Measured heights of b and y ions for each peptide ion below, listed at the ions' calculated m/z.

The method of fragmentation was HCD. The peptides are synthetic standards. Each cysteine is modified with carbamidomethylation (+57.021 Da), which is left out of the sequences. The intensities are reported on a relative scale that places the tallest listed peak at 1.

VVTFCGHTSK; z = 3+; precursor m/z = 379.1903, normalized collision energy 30
{147.113, 0.100} = y1
{199.144, 0.299} = b2
{234.145, 0.124} = y2
{236.629, 0.009} = y4²⁺
{265.140, 0.006} = y5²⁺
{300.192, 0.011} = b3
{335.193, 0.208} = y3
{345.155, 0.203} = y6²⁺
{418.690, 0.383} = y7²⁺
{469.213, 0.253} = y8²⁺
{472.251, 0.129} = y4
{518.748, 0.029} = y9²⁺
{529.273, 0.403} = y5
{689.304, 1.000} = y6
{836.372, 0.238} = y7
{937.420, 0.066} = y8

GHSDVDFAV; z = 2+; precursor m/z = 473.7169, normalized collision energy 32
{118.086, 0.874} = y1
{189.123, 0.314} = y2
{195.088, 0.284} = b2
{282.120, 0.091} = b3
{306.125, 0.032} = b6²⁺
{379.659, 0.029} = b7²⁺
{397.147, 0.181} = b4
{496.215, 0.215} = b5
{611.242, 1.000} = b6
{758.310, 0.544} = b7
{829.348, 0.160} = b8

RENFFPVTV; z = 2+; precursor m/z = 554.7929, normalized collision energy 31
{118.086, 0.114} = y1
{219.134, 0.543} = y2
{347.669, 0.115} = b5²⁺
{396.195, 0.036} = b6²⁺
{400.194, 0.053} = b3
{415.255, 0.084} = y4
{496.253, 0.029} = b8²⁺
{547.262, 0.429} = b4
{694.331, 1.000} = b5
{791.383, 0.033} = b6
{890.452, 0.569} = b7
{991.500, 0.093} = b8

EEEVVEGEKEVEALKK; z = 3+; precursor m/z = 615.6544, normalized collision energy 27
{147.113, 0.161} = y1
{259.092, 0.224} = b2
{275.208, 0.034} = y2
{388.135, 0.272} = b3
{459.329, 0.039} = y4
{472.792, 0.059} = y8²⁺
{487.203, 0.147} = b4
{565.824, 0.180} = y10²⁺
{586.272, 0.050} = b5
{588.372, 0.065} = y5
{630.346, 0.331} = y11²⁺
{679.880, 1.000} = y12²⁺
{729.414, 0.790} = y13²⁺
{793.935, 0.627} = y14²⁺
{858.457, 0.329} = y15²⁺

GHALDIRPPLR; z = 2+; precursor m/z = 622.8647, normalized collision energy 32
{175.119, 0.803} = y1
{195.088, 0.882} = b2
{266.125, 0.653} = b3
{288.203, 0.040} = y2
{376.250, 1.000} = y6²⁺
{379.209, 0.114} = b4
{433.764, 0.025} = y7²⁺
{482.309, 0.596} = y4
{490.306, 0.023} = y8²⁺
{494.236, 0.579} = b5
{525.825, 0.128} = y9²⁺
{594.354, 0.109} = y10²⁺
{607.320, 0.073} = b6
{638.410, 0.037} = y5
{751.494, 0.479} = y6
{763.421, 0.250} = b7
{866.521, 0.073} = y7
{957.526, 0.018} = b9
{979.605, 0.067} = y8
{1050.642, 0.082} = y9
{1070.611, 0.243} = b10

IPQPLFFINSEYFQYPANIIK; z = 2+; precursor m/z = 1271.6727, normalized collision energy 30
{147.113, 0.083} = y1
{211.144, 0.354} = b2
{260.197, 0.184} = y2
{339.203, 0.313} = b3
{373.281, 0.056} = y3
{436.255, 0.253} = b4
{487.324, 0.110} = y4
{549.340, 0.121} = b5
{558.361, 0.060} = y5
{655.414, 1.000} = y6
{696.408, 0.179} = b6
{818.477, 0.375} = y7
{843.476, 0.336} = b7
{946.536, 0.126} = y8
{956.560, 0.114} = b8
{1093.604, 0.152} = y9
{1102.575, 0.132} = y18²⁺
{1256.667, 0.131} = y10
{1286.678, 0.066} = b11
{1472.742, 0.208} = y12
{1586.785, 0.257} = y13
{1699.869, 0.124} = y14
{1846.937, 0.118} = y15

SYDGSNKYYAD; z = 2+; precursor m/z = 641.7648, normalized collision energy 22
{134.045, 0.083} = y1
{205.082, 0.292} = y2
{251.103, 0.370} = b2
{366.130, 0.035} = b3
{368.145, 0.054} = y3
{423.151, 0.034} = b4
{458.196, 0.022} = b8²⁺
{510.183, 0.025} = b5
{516.717, 0.123} = y9²⁺
{531.209, 0.068} = y4
{539.727, 0.058} = b9²⁺
{575.246, 0.200} = b10²⁺
{598.249, 0.094} = y10²⁺
{624.226, 0.036} = b6
{659.304, 0.037} = y5
{752.321, 0.040} = b7
{773.346, 0.043} = y6
{860.378, 0.068} = y7
{915.384, 0.159} = b8
{917.400, 0.073} = y8
{1032.427, 1.000} = y9
{1078.448, 0.348} = b9
{1149.485, 0.048} = b10

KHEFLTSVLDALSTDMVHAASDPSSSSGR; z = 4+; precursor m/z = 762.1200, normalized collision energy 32
{175.119, 0.085} = y1
{319.172, 0.029} = y3
{328.182, 0.054} = b5²⁺
{339.164, 0.072} = y7²⁺
{395.204, 0.043} = b3
{406.204, 0.041} = y4
{422.222, 0.056} = b7²⁺
{471.756, 0.135} = b8²⁺
{493.237, 0.058} = y5
{528.298, 0.084} = b9²⁺
{542.272, 0.033} = b4
{579.760, 0.221} = y12²⁺
{580.269, 0.198} = y6
{585.811, 0.380} = b10²⁺
{621.330, 0.332} = b11²⁺
{629.295, 0.071} = y13²⁺
{677.321, 1.000} = y7
{677.872, 0.066} = b12²⁺
{694.815, 0.088} = y14²⁺
{721.388, 0.040} = b13²⁺
{752.328, 0.107} = y15²⁺
{756.404, 0.131} = b6
{792.348, 0.069} = y8
{802.852, 0.241} = y16²⁺
{843.436, 0.139} = b7
{846.368, 0.808} = y17²⁺
{879.380, 0.166} = y9
{902.910, 0.327} = y18²⁺
{938.429, 0.180} = y19²⁺
{942.504, 0.289} = b8
{950.417, 0.258} = y10
{995.942, 0.358} = y20²⁺
{1021.454, 0.304} = y11
{1052.484, 0.138} = y21²⁺
{1055.588, 0.078} = b9
{1158.513, 0.265} = y12
{1170.615, 0.060} = b10
{1241.652, 0.116} = b11
{1257.582, 0.032} = y13
{1503.649, 0.031} = y15

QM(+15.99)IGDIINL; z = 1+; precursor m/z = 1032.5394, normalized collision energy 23
{276.101, 0.063} = b2
{359.229, 0.049} = y3
{389.185, 0.165} = b3
{446.207, 0.053} = b4
{472.313, 0.023} = y4
{561.234, 0.236} = b5
{644.361, 0.069} = y6
{674.318, 0.797} = b6
{757.445, 0.340} = y7
{787.402, 1.000} = b7
{901.445, 0.410} = b8
{904.481, 0.028} = y8

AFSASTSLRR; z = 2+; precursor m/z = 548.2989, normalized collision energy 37
{175.119, 1.000} = y1
{219.113, 0.852} = b2
{306.145, 0.421} = b3
{316.696, 0.078} = y5²⁺
{331.220, 0.027} = y2
{360.212, 0.115} = y6²⁺
{377.182, 0.031} = b4
{395.730, 0.180} = y7²⁺
{439.246, 0.563} = y8²⁺
{444.304, 0.047} = y3
{512.780, 0.544} = y9²⁺
{531.336, 0.078} = y4
{632.384, 0.133} = y5
{719.416, 0.249} = y6
{790.453, 0.208} = y7
{877.485, 0.381} = y8
{921.479, 0.208} = b9

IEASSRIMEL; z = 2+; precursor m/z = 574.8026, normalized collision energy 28
{132.102, 0.119} = y1
{243.134, 0.592} = b2
{261.145, 0.014} = y2
{314.171, 0.055} = b3
{379.214, 0.015} = b7²⁺
{392.185, 0.020} = y3
{401.203, 0.014} = b4
{644.336, 0.034} = b6
{661.370, 0.017} = y5
{748.402, 0.077} = y6
{757.420, 0.046} = b7
{835.434, 0.194} = y7
{888.461, 0.154} = b8
{906.471, 1.000} = y8
{1017.503, 0.121} = b9
{1035.514, 0.290} = y9

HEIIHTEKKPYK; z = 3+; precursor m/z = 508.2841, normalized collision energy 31
{147.113, 0.611} = y1
{267.109, 0.710} = b2
{310.176, 0.151} = y2
{315.672, 0.801} = b5²⁺
{366.195, 0.460} = b6²⁺
{380.193, 0.393} = b3
{407.229, 0.655} = y3
{430.717, 0.210} = b7²⁺
{447.258, 0.597} = y7²⁺
{493.277, 1.000} = b4
{494.764, 0.173} = b8²⁺
{515.788, 0.327} = y8²⁺
{535.324, 0.220} = y4
{558.812, 0.351} = b9²⁺
{572.330, 0.199} = y9²⁺
{628.872, 0.340} = y10²⁺
{630.336, 0.330} = b5
{663.419, 0.302} = y5
{688.870, 0.742} = b11²⁺
{693.393, 0.866} = y11²⁺
{731.383, 0.054} = b6
{792.461, 0.334} = y6
{860.426, 0.055} = b7
{893.509, 0.498} = y7
{988.521, 0.068} = b8
{1030.568, 0.067} = y8
{1116.616, 0.133} = b9